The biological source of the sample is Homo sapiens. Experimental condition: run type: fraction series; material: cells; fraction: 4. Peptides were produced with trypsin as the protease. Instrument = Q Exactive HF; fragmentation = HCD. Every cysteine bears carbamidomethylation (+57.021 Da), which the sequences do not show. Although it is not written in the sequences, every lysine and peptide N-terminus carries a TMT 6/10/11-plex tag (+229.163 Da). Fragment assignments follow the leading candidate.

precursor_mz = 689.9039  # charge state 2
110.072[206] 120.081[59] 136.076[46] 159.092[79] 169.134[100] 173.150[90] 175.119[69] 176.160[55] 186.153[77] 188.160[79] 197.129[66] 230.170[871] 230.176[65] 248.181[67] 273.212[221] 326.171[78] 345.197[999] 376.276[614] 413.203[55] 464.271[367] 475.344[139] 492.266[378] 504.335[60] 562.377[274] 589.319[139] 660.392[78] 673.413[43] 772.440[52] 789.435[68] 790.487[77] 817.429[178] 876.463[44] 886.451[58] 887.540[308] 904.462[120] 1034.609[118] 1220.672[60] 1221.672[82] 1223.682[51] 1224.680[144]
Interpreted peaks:
imm(F) 120.081
internal-PV-28 169.134
internal-PV 197.129
whole tag 230.170
internal-PVE 326.171
b(1) 345.197
y(1) 376.276
internal-PVES 413.203
a(2) 464.271
y(2) 475.344
b(2) 492.266
y(3) 562.377
b(3) 589.319
y(4)-18 673.413
a(5) 789.435
y(5) 790.487
b(5) 817.429
a(6) 876.463
b(6)-18 886.451
y(6) 887.540
b(6) 904.462
y(7) 1034.609
Peptide matches:
* DFPVESVK 99%
Calculated mass: 1377.7910 Da; Mass error: +1.7 ppm; Explained intensity: 77%; Bonds covered: 6 of 7; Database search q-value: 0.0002; Protein match: Pinin (PNN, Q9H307); Position in protein: 529-536; Protein's organism: Homo sapiens; Neutral mass: 1377.793 Da; Order taken from the database: V4-E5